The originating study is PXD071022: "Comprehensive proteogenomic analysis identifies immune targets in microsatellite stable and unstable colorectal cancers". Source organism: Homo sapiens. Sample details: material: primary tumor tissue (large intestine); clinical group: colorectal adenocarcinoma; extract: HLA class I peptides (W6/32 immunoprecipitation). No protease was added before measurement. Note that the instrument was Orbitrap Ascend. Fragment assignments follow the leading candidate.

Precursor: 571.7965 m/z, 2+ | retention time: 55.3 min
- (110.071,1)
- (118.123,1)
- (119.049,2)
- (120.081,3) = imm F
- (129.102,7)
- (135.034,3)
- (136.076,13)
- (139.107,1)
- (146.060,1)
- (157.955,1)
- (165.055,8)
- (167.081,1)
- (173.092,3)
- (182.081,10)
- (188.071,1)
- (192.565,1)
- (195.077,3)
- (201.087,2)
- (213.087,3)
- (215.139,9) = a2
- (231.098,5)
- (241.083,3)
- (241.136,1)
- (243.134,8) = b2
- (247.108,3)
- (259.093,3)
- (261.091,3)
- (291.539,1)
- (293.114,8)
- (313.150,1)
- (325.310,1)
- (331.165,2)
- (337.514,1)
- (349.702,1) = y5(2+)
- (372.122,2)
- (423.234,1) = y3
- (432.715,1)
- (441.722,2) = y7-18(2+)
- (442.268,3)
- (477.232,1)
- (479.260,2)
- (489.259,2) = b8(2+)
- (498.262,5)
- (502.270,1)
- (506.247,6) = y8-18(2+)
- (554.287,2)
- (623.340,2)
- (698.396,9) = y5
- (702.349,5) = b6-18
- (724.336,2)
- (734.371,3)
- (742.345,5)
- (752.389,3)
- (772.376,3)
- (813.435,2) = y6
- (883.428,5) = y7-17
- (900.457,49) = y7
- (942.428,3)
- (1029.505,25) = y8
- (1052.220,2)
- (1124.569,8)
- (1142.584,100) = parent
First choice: IESDKFTRF
Confidence: almost certain
Runners-up: none found
Molecular formula: C52H79N13O16; Precursor mass error: +1.5 ppm; Intensity explained: 62%; Cleavages seen: 6 of 8; From protein: Beta-adrenergic receptor kinase 1 (GRK2, P25098); Position in protein: 166-174; Species: Homo sapiens; Order not fixed by the main ion series: K5-F6, T7-R8